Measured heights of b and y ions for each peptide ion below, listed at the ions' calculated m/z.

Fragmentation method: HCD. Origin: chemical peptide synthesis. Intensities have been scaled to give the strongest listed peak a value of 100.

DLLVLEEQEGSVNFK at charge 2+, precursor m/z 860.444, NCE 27
147.113(5) = y1; 229.118(50) = b2; 294.181(11) = y2; 342.202(100) = b3; 408.224(23) = y3; 441.271(49) = b4; 507.293(8) = y4; 554.355(11) = b5; 594.325(9) = y5; 640.312(4) = y11²⁺;
651.346(25) = y6; 683.397(8) = b6; 689.846(5) = y12²⁺; 746.388(3) = y13²⁺; 780.389(16) = y7; 812.440(5) = b7; 908.447(14) = y8; 940.499(2) = b8; 1037.490(31) = y9; 1069.541(5) = b9;
1126.563(2) = b10; 1166.532(52) = y10; 1279.616(74) = y11; 1378.685(22) = y12; 1491.769(2) = y13

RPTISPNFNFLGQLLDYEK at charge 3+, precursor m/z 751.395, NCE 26
147.113(4) = y1; 276.155(4) = y2; 383.714(3) = b7²⁺; 439.219(10) = y3; 454.740(2) = y7²⁺; 457.248(12) = b8²⁺; 468.293(8) = b4; 483.251(2) = y8²⁺; 514.270(37) = b9²⁺; 539.793(7) = y9²⁺;
554.246(20) = y4; 555.325(14) = b5; 587.804(76) = b10²⁺; 613.327(5) = y10²⁺; 644.346(13) = b11²⁺; 667.330(19) = y5; 672.857(6) = b12²⁺; 736.886(8) = b13²⁺; 766.421(25) = b7; 780.414(17) = y6;
793.428(11) = b14²⁺; 849.970(5) = b15²⁺; 907.483(2) = b16²⁺; 908.472(10) = y7; 913.489(14) = b8; 949.488(2) = y16²⁺; 965.494(100) = y8; 1027.532(27) = b9; 1053.536(1) = b18²⁺; 1078.578(35) = y9;
1174.600(19) = b10; 1225.646(9) = y10; 1287.684(3) = b11; 1339.689(4) = y11; 1344.706(1) = b12

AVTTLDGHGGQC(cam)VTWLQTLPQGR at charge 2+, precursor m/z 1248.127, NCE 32
171.113(5) = b2; 175.119(6) = y1; 232.140(8) = y2; 272.160(4) = b3; 360.199(3) = y3; 373.208(3) = b4; 457.252(100) = y4; 570.336(20) = y5; 601.319(2) = b6; 658.341(3) = b7;
671.383(22) = y6; 795.400(18) = b8; 799.442(26) = y7; 852.421(10) = b9; 909.442(5) = b10; 912.526(21) = y8; 919.460(15) = y16²⁺; 947.971(13) = y17²⁺; 1005.484(5) = y18²⁺; 1037.501(7) = b11;
1098.605(15) = y9; 1112.550(5) = y20²⁺; 1132.560(1) = b21²⁺; 1163.074(7) = y21²⁺; 1197.532(6) = b12; 1199.653(22) = y10; 1212.608(1) = y22²⁺; 1296.600(6) = b13; 1298.722(5) = y11; 1397.648(4) = b14;
1458.752(11) = y12; 1583.727(4) = b15; 1586.811(3) = y13; 1643.832(10) = y14; 1696.811(6) = b16; 1700.854(29) = y15; 1824.870(4) = b17; 1837.913(4) = y16; 1894.934(3) = y17; 1925.917(1) = b18

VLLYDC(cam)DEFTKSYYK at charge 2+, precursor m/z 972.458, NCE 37
147.113(15) = y1; 213.160(100) = b2; 310.176(20) = y2; 326.244(16) = b3; 473.239(8) = y3; 560.271(23) = y4; 670.795(5) = y10²⁺; 688.366(15) = y5; 728.308(4) = y11²⁺; 789.414(17) = y6;
809.840(4) = y12²⁺; 866.382(4) = y13²⁺; 936.483(13) = y7; 1065.525(9) = y8; 1180.552(5) = y9; 1340.583(8) = y10; 1455.610(9) = y11; 1618.673(3) = y12